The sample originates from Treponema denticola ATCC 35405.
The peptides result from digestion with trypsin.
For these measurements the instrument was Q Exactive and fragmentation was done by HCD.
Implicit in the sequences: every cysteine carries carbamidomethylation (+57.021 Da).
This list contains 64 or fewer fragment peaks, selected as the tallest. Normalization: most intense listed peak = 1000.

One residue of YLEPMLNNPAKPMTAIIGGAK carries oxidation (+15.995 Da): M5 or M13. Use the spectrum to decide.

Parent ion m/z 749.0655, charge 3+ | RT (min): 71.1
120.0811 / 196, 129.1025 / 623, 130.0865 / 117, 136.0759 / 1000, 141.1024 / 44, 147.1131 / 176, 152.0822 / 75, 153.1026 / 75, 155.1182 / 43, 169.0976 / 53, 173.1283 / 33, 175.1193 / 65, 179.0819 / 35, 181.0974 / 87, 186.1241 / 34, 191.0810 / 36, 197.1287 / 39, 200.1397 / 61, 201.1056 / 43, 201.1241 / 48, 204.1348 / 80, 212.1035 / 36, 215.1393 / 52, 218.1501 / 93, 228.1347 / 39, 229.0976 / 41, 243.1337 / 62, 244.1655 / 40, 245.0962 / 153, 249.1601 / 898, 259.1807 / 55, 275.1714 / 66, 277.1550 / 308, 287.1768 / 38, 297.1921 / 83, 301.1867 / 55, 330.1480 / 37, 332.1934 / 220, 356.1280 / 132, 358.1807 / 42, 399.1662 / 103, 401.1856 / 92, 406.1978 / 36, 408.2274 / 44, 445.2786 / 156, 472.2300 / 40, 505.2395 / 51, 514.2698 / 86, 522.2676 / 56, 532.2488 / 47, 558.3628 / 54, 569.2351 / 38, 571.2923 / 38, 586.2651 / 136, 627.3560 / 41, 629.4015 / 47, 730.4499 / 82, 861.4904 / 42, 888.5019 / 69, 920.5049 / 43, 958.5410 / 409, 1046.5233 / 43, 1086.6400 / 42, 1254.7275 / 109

On the basis of y(9) at 861.4904, y(10) at 958.5410 and y(13) at 1254.7275, the site that fits is M5, not M13. YLEPM(ox)LNNPAKPMTAIIGGAK, with M5 as the site.

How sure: 99%
Peak identities:
| m/z | ion |
|---|---|
| 136.08 | immonium Y |
| 249.16 | a(2) |
| 129.10 | y(1)-18 |
| 958.54 | y(10) |
| 277.16 | b(2) |
| 332.19 | y(4) |
| 147.11 | y(1) |
| 445.28 | y(5) |
| 245.10 | PM(ox) internal |
| 586.27 | PM(ox)LNN internal |
| 130.09 | y(1)-17 |
| 1254.73 | y(13) |
| 218.15 | y(2) |
| 401.19 | PMTA internal |
| 514.27 | PMTAI internal |
| 297.19 | PAK internal |
| 730.45 | y(8) |
| 888.50 | y(18)-64(2+) |
| 275.17 | y(3) |
| 243.13 | LE internal |
| 200.14 | y(2)-18 |
| 558.36 | y(6) |
| 169.10 | PA internal |
| 215.14 | LE-28 internal |
| 201.12 | y(2)-17 |
| 629.40 | y(7) |
| 141.10 | PA-28 internal |
| 920.50 | y(18)(2+) |
| 861.49 | y(9) |
| 358.18 | PM(ox)L internal |
| 1086.64 | y(11) |
| 627.36 | PMTAII internal |
| 228.13 | LN internal |
| 330.15 | PMT internal |
| 406.20 | b(3) |
| 212.10 | NP internal |